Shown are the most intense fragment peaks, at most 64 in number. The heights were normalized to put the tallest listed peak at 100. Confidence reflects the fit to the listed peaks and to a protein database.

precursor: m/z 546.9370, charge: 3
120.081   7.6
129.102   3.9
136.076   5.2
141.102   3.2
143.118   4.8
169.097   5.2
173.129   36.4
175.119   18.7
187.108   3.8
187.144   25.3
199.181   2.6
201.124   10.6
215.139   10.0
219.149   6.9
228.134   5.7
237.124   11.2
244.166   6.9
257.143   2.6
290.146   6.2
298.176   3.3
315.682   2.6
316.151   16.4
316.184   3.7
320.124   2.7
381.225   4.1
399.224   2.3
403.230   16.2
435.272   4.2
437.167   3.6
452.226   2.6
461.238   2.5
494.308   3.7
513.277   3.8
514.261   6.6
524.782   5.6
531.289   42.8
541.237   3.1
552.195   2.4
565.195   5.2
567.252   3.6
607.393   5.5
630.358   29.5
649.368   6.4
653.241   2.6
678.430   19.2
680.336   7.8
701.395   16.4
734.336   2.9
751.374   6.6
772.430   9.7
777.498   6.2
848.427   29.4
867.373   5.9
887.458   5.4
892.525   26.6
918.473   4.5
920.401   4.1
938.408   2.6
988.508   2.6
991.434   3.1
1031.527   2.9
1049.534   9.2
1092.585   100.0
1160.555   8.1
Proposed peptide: TLTYGDTDAAVQLDR
ID confidence: 0.99
Modifications: none
Theoretical neutral mass: 1637.7897 Da
Explained intensity: 38%
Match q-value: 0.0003
Residues whose order the peaks leave open: T1-L2, G5-D6
Annotation:
| m/z | ion |
|---|---|
| 175.119 | y1 |
| 290.146 | y2 |
| 403.230 | y3 |
| 531.289 | y4 |
| 630.358 | y5 |
| 315.682 | y5++ |
| 701.395 | y6 |
| 772.430 | y7 |
| 887.458 | y8 |
| 988.508 | y9 |
| 1160.555 | y11 |
| 215.139 | b2 |
| 316.184 | b3 |
| 867.373 | b8 |
| 938.408 | b9 |
| 513.277 | y4-H2O |
| 514.261 | y4-NH3 |
| 257.143 | y4-H2O++ |
| 298.176 | b3-H2O |
| 461.238 | b4-H2O |
| 734.336 | b7-H2O |
| 920.401 | b9-H2O |
| 991.434 | b10-H2O |
| 187.144 | a2 |
| 437.167 | int(TYGD) |
| 136.076 | imm Y |

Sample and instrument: The specimen is from Candidatus Nitrosocaldus cavascurensis. Sample details: material: cell membrane fraction; medium: freshwater medium with 1 mM ammonium chloride and 1 mM pyruvate; setting: bioreactor batch culture at 68 °C, pH 7.0; extract: n-dodecyl-beta-D-maltoside solubilized membrane proteins, blue-native PAGE gel bands. Peptides were generated by digestion with trypsin. Recorded on Q Exactive HF. Where isotope peaks gave a fragment's charge, it was converted to its singly charged m/z.